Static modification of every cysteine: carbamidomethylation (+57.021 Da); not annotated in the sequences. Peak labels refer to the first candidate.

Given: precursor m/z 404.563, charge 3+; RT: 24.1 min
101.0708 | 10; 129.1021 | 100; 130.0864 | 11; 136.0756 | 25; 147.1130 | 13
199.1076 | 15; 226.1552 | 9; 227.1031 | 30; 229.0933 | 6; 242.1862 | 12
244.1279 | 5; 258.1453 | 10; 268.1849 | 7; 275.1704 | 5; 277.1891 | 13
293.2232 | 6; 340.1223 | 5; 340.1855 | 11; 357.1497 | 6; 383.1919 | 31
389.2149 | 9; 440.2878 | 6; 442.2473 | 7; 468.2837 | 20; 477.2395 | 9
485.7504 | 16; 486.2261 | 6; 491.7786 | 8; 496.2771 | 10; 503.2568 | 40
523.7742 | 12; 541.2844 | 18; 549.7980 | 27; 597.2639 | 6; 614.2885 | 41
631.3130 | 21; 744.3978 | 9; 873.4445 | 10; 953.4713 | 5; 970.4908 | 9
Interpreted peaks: imm Q = 101.0708, y1-H2O = 129.1021, y1-NH3 = 130.0864, y1 = 147.1130, int. PE-CO = 199.1076, int. KP = 226.1552, int. PE = 227.1031, int. NN = 229.0933, b2 = 242.1862, y2-NH3 = 258.1453, y2 = 275.1704, int. PEI = 340.1855, int. QNN = 357.1497, y3 = 389.2149, a4 = 440.2878, b4 = 468.2837, y8-NH3++ = 477.2395, y8++ = 485.7504, y4-NH3 = 486.2261, y4 = 503.2568, y9-NH3++ = 541.2844, y9++ = 549.7980, y5-NH3 = 614.2885, y5 = 631.3130, y6 = 744.3978, y7 = 873.4445, y8-NH3 = 953.4713, y8 = 970.4908
First choice: IKPEIQNNQK, 0.99
PTMs: none | Elemental formula: C52H90N16O17 | Theoretical neutral mass: 1210.6670 Da | Cleavages seen: 9 of 9 | Protein match: Pleckstrin homology domain-containing family A member 5 (PLEKHA5, Q9HAU0) | Neutral mass: 1210.667 Da

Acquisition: The sample material stems from Homo sapiens. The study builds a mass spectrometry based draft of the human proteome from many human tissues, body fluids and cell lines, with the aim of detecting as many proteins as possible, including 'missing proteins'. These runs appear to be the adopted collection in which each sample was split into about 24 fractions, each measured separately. Fragmentation: HCD.